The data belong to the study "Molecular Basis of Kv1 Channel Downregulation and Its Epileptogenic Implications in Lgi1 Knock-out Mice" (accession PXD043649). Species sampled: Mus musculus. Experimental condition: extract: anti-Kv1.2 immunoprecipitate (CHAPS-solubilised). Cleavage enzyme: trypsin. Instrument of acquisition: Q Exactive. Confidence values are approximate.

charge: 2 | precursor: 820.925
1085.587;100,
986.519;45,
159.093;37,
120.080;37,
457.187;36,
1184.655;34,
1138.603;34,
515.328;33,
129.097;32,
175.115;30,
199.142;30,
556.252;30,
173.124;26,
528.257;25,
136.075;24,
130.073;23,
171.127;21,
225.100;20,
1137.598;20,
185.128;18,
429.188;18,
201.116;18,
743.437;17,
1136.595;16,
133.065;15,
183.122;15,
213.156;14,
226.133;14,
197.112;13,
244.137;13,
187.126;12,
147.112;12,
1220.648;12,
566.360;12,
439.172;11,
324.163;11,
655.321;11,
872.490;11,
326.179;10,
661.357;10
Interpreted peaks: 175.115 [y1] | 515.328 [y4] | 743.437 [y6] | 872.490 [y7] | 986.519 [y8] | 1085.587 [y9] | 1184.655 [y10] | 661.357 [y11(2+)] | 457.187 [b4] | 556.252 [b5] | 655.321 [b6] | 439.172 [b4-H2O] | 429.188 [a4] | 528.257 [a5] | 324.163 [int SHV]
ID: MTSHVVNEIDNILR
Reliability: very strong, 99%
Lower-ranked matches: none
Modifications: none | Molecular formula: C69H117N21O23S | Calculated mass: 1639.8352 Da | Intensity explained: 46% | Bond coverage: 8 of 13 | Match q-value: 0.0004 | From protein: Voltage-gated potassium channel subunit beta-1 (Kcnab1, P63143) | Protein positions: 377-390 | Measured neutral mass: 1639.835 Da | Residues whose order the peaks leave open: M1-S3, I9-D10, N11-L13